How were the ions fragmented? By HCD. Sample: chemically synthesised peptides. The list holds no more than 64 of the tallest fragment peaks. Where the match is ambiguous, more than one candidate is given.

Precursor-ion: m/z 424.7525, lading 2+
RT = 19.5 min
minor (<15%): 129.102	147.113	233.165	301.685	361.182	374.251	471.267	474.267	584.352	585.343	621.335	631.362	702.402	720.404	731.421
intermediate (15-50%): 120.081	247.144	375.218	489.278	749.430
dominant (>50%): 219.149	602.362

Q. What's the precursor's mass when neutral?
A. Evaluating 2 × (m/z − 1.00728) gives 847.490 Da.

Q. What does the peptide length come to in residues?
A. 7 residues in total.

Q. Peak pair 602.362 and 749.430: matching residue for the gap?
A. That is a gap of 147.068, so it matches phenylalanine (F) (residue mass 147.068).

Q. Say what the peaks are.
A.
| m/z | ion |
|---|---|
| 120.081 | F immonium |
| 129.102 | y1-H2O |
| 147.113 | y1 |
| 219.149 | a2 |
| 247.144 | b2 |
| 301.685 | y5^2+ |
| 374.251 | y3 |
| 375.218 | y6^2+ |
| 471.267 | y4-H2O |
| 489.278 | y4 |
| 584.352 | y5-H2O |
| 602.362 | y5 |
| 631.362 | b5 |
| 731.421 | y6-H2O |
| 749.430 | y6 |

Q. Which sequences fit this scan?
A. VFIDRAK (almost certain)

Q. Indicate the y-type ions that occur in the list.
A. y1, y3, y4, y5 and y6.

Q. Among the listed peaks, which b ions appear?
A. b2 and b5.

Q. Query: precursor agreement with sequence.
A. Error in ppm: -1.3 (calculated m/z 424.7531).